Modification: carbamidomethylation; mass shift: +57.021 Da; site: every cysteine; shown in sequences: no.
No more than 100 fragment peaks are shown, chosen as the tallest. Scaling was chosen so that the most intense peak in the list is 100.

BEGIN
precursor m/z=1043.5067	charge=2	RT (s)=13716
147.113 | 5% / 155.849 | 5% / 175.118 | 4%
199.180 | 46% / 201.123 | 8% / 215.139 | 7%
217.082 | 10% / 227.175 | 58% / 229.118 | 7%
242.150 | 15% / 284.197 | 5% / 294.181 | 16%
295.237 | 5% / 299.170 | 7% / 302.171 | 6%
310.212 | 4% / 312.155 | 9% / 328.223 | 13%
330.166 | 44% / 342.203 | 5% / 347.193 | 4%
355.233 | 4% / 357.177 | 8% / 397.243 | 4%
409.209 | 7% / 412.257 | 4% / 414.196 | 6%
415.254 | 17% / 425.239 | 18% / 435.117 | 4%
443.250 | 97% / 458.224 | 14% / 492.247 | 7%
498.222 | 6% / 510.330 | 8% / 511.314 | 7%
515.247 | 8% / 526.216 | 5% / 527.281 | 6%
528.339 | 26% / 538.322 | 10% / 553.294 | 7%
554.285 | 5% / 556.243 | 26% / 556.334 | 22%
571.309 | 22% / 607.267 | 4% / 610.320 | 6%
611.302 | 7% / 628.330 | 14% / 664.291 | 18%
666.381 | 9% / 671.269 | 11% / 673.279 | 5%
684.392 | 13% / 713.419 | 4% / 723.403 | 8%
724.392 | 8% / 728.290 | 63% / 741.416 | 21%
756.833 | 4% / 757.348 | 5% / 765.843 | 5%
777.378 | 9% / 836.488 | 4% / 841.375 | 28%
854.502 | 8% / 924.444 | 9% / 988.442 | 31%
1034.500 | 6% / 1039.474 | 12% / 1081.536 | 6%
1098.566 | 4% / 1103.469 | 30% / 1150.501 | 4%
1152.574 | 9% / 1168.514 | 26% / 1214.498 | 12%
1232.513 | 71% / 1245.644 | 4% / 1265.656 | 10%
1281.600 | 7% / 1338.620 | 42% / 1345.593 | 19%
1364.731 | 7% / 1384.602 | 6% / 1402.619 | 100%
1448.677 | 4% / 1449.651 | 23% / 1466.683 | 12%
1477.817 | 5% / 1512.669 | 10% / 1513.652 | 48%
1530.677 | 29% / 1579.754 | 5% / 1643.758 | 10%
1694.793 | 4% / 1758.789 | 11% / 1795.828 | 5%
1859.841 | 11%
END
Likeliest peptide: ILTDIQGIEDFLGDM(+15.99)DFK (80%); else ILTDIQGLEDFLGDM(+15.99)DFK (15%)
The I/L forms fit the peaks equally well.
Precursor neutral mass: 2084.999 Da
Fragment matches, assuming the first: y1 at 147.113 | y2 at 294.181 | y3 at 409.209 | y4 at 556.243 | y5 at 671.269 | y6 at 728.290 | y7 at 841.375 | y8 at 988.442 | y9 at 1103.469 | y10 at 1232.513 | y11 at 1345.593 | y12 at 1402.619 | y13 at 1530.677 | y13^2 at 765.843 | y14 at 1643.758 | y15 at 1758.789 | y16 at 1859.841 | b2 at 227.175 | b3 at 328.223 | b4 at 443.250 | b5 at 556.334 | b6 at 684.392 | b7 at 741.416 | b8 at 854.502 | b10 at 1098.566 | b11 at 1245.644 | y4-64 at 492.247 | y5-64 at 607.267 | y7-64 at 777.378 | y8-64 at 924.444 | y9-64 at 1039.474 | y10-64 at 1168.514 | y10-18 at 1214.498 | y11-64 at 1281.600 | y11-18^2 at 664.291 | y12-64 at 1338.620 | y12-18 at 1384.602 | y13-64 at 1466.683 | y13-18 at 1512.669 | y13-17 at 1513.652 | y13-18^2 at 756.833 | y14-64 at 1579.754 | y15-64 at 1694.793 | y16-64 at 1795.828 | b3-18 at 310.212 | b4-18 at 425.239 | b5-18 at 538.322 | b6-18 at 666.381 | b7-18 at 723.403 | b7-17 at 724.392 | b8-18 at 836.488 | b10-17 at 1081.536 | a2 at 199.180 | a4 at 415.254 | a5 at 528.339 | a7 at 713.419 | precursor-18^2 at 1034.500 | int DI-28 at 201.123 | int LT at 215.139 | int TD at 217.082 | int DI at 229.118 | int IQ at 242.150 | int IQG at 299.170 | int LTD-18 at 312.155 | int LTD at 330.166 | int DIQ at 357.177 | int IQGI at 412.257 | int DIQG at 414.196 | int GDM(+15.99)D at 435.117 | int TDIQ at 458.224

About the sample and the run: Experimental condition: organism: Synechococcus; treatment: cyanophage infection. Enzyme used for proteolysis: trypsin. Instrument: Q Exactive, HCD.